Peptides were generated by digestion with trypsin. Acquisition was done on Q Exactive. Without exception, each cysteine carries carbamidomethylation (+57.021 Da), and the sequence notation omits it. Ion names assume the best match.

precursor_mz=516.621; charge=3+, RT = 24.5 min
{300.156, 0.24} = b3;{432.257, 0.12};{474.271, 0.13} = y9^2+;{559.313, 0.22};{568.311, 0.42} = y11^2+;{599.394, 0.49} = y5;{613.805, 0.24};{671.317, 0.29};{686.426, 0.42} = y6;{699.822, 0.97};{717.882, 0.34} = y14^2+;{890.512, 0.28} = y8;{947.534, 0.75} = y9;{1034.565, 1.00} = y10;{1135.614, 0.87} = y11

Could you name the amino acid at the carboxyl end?
Lysine, symbol K.

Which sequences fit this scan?
IGEITSGGFSPNLKK [99%]

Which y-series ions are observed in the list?
y5, y6, y8, y9, y10, y11 and y14.